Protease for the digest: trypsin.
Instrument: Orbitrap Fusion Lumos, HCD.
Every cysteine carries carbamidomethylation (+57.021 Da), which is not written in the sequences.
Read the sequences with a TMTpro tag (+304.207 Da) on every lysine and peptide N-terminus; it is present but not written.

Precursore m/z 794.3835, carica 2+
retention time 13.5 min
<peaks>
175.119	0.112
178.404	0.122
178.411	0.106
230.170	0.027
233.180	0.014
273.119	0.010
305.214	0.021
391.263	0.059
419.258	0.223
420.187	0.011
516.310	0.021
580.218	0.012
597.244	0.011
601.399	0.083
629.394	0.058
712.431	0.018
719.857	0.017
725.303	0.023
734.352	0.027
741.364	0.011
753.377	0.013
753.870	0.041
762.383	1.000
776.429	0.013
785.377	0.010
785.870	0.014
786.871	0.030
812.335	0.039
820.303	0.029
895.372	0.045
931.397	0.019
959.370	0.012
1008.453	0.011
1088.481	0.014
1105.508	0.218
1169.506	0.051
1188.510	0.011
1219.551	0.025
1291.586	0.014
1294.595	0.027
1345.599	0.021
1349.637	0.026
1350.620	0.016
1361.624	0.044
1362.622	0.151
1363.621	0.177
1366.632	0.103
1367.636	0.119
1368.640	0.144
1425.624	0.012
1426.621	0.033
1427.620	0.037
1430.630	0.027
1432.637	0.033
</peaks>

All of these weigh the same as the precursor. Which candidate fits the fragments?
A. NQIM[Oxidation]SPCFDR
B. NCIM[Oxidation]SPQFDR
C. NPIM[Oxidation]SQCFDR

Candidate C, NPIM[Oxidation]SQCFDR.

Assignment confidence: 0.99
Peaks accounted for: p-CH4SO^2 762.383, b1 419.258, y9-CH4SO 1105.508, y1 175.119, a3 601.399, a1 391.263, b3 629.394, y9 1169.506, y7-CH4SO 895.372, y6 812.335, y5 725.303, cleaved tag 305.214, b2 516.310, b4-CH4SO 712.431, p-NH3^2 785.870, b4 776.429, y4-NH3 580.218, y7 959.370, y4 597.244, y8-CH4SO 1008.453, y3-NH3 420.187, y2-NH3 273.119, p-H2O^2 785.377